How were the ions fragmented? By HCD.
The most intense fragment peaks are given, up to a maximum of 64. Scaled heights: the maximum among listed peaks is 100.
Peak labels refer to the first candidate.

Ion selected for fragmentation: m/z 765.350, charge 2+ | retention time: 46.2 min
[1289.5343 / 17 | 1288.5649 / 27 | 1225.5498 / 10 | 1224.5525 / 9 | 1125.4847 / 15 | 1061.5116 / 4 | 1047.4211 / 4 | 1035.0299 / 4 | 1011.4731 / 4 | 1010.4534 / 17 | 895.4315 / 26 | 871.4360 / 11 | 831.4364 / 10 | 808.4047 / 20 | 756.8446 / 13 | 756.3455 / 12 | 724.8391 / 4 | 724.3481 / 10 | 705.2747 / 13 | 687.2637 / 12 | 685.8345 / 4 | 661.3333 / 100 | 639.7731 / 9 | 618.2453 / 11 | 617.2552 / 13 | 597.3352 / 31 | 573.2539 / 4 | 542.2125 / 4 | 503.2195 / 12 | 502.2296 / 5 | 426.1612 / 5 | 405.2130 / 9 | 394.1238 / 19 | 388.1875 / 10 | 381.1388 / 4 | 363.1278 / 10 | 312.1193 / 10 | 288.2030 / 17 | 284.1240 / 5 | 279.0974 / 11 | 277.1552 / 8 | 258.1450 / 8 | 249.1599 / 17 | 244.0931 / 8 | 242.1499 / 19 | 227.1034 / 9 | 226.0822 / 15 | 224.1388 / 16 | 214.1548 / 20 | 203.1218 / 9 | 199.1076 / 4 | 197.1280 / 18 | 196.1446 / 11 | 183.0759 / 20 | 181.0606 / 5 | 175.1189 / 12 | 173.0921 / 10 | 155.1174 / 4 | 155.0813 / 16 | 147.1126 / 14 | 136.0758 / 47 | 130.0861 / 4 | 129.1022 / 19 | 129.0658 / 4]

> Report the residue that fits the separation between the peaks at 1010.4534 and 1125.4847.
The residue matching the gap of 115.0313 is aspartate (D), residue mass 115.0269.

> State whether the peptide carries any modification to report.
Yes, it carries oxidation on M9.

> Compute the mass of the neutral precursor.
1528.685 Da, the result of (m/z minus 1.00728) times 2.

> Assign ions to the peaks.
mz,ion
175.1189,y1+
288.2030,y2+
661.3333,y5+
808.4047,y6+
895.4315,y7+
1010.4534,y8+
1125.4847,y9+
242.1499,b2+
405.2130,b3+
597.3352,y5-CH4SO+
831.4364,y7-CH4SO+
1224.5525,y10-CH4SO+
224.1388,b2-H2O+
388.1875,b3-NH3+
502.2296,b4-H2O+
503.2195,b4-NH3+
617.2552,b5-H2O+
618.2453,b5-NH3+
705.2747,b6-NH3+
214.1548,a2+
756.3455,precursor-H2O++
756.8446,precursor-NH3++
249.1599,internal LY-CO
277.1552,internal LY
279.0974,internal YD
394.1238,internal YDD
136.0758,immonium Y
1225.5498,y10-CH4SO+ M+1

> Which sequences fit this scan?
QLYDDSFPM[+15.9949]EIR
Certainty: 0.99
Also possible: none

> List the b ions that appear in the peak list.
b2 and b3.